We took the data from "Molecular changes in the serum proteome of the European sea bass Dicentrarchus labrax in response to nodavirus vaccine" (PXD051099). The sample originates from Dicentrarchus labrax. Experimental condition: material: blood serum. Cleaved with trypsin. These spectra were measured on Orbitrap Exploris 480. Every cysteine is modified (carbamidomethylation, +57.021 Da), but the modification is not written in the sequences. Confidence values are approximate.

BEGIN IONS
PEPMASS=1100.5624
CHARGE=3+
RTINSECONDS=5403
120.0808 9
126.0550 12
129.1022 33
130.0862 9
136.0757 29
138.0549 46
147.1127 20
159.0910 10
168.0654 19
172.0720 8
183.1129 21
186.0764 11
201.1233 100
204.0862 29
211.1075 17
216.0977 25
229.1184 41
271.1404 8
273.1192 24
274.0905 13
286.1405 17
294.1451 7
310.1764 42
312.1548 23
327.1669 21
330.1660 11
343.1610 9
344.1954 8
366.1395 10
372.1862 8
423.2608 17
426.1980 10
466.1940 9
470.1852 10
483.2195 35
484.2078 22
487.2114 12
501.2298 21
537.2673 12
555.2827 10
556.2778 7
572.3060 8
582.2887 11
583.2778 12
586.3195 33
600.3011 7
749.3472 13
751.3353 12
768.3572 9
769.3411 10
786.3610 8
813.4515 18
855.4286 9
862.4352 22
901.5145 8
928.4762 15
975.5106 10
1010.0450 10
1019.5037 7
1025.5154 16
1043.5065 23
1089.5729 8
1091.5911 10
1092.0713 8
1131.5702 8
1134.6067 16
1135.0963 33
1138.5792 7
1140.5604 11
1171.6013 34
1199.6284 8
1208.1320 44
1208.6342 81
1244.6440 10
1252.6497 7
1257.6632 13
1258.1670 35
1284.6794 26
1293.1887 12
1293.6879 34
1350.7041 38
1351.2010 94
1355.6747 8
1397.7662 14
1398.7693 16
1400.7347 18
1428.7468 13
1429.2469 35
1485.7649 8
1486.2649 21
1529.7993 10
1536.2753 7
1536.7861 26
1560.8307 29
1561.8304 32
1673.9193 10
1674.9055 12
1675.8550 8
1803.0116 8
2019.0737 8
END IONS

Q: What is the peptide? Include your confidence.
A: EVTNGVDAVFSYTDKIYLIKDDQVYIYK
Match probability: 99%
Alternatives: n/a

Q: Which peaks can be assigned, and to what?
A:
120.08,imm. F
129.10,y1-H2O
130.09,y1-NH3
136.08,imm. Y
147.11,y1
172.07,internal NG
201.12,a2
211.11,b2-H2O
216.10,internal TN
229.12,b2
271.14,internal NGV
273.12,internal TNG
286.14,internal VDA
310.18,y2
312.15,b3-H2O
330.17,b3
343.16,internal DQV
372.19,internal VTNG
423.26,y3
426.20,b4-H2O
483.22,b5-H2O
484.21,b5-NH3
487.21,internal KDDQ
501.23,b5
572.31,a6
582.29,b6-H2O
583.28,b6-NH3
586.32,y4
600.30,b6
768.36,b8-H2O
769.34,b8-NH3
786.36,b8
813.45,y6
901.51,y14(2+)
928.48,y7
1043.51,y8
1134.61,y18(2+)
1171.60,y9
1199.63,y19-NH3(2+)
1208.13,y19(2+)
1208.63,y19(2+) isotope
1257.66,y20(2+)
1258.17,y20(2+) isotope
1284.68,y10
1293.19,y21(2+)
1293.69,y21(2+) isotope
1350.70,y22(2+)
1351.20,y22(2+) isotope
1397.77,y11
1398.77,y11 isotope
1428.75,y24(2+)
1429.25,y24(2+) isotope
1485.76,y25(2+)
1486.26,y25(2+) isotope
1536.28,y26(2+)
1536.79,y26(2+) isotope
1560.83,y12
1561.83,y12 isotope
1673.92,y13

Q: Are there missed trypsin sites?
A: Count: 2. Location: after K15 and K20.

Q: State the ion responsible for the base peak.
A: The m/z 201.1233 peak is a2, meaning the first 2 residues (EV), charge 1+, minus CO.

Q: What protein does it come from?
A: Hemopexin (hpxb, A0A8C4HWD1), residues 306 to 333 (other genes whose proteins hold it: 1).

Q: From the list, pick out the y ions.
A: y1, y2, y3, y4, y6, y7, y8, y9, y10, y11, y12, y13, y14, y18, y19, y20, y21, y22, y24, y25 and y26.